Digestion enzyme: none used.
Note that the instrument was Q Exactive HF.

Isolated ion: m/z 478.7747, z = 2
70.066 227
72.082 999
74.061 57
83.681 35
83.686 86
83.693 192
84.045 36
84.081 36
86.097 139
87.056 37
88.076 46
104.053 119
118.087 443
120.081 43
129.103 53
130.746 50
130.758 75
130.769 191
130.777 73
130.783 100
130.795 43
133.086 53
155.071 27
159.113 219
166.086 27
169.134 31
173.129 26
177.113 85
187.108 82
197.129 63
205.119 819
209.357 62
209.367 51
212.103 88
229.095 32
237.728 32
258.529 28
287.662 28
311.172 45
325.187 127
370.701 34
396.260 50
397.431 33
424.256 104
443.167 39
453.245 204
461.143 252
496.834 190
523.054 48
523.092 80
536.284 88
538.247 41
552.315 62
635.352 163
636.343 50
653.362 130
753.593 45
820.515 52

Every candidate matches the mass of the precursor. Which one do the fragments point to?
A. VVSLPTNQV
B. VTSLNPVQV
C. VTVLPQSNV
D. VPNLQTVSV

Best fit: D

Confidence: 0.99
Assigned peaks: Imm-V at 72.082 | y2 at 205.119 | y1 at 118.087 | Imm-P at 70.066 | int. PNLQ at 453.245 | b6-H2O at 635.352 | Imm-L/I at 86.097 | b6 at 653.362 | int. PNL at 325.187 | b4 at 424.256 | int. PN at 212.103 | y2-H2O at 187.108 | b2 at 197.129 | b5 at 552.315 | Imm-T at 74.061 | a4 at 396.260 | b3 at 311.172 | Imm-N at 87.056 | Imm-Q-NH3 at 84.045 | a2 at 169.134